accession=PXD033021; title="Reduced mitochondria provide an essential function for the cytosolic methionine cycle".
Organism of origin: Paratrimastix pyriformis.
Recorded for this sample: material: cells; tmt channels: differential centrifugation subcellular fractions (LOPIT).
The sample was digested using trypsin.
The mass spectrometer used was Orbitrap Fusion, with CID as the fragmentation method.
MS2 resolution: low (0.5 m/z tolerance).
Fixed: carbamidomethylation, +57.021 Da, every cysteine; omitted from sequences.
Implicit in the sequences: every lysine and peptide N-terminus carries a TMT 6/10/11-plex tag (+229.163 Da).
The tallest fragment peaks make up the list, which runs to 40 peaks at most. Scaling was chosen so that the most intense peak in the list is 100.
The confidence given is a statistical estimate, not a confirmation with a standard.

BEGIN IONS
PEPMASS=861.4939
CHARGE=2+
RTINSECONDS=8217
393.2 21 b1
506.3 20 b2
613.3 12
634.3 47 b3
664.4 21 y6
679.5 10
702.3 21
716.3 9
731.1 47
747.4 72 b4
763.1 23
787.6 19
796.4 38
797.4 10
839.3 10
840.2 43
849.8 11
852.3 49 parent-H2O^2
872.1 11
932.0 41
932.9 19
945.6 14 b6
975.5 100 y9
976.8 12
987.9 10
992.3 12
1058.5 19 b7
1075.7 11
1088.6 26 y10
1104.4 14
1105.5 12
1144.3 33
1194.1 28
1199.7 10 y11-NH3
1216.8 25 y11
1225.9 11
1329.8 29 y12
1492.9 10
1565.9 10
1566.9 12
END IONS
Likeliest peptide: YLQLPTLPGSFTR (99%)
Modified residues: only the fixed ones; Formula: C78[13C]4H129N18[15N]O21; Precursor mass error: +1.0 ppm; Matched intensity: 47%; Organism: Paratrimastix pyriformis; Stretches of unproven order: P5-T6, P8-R13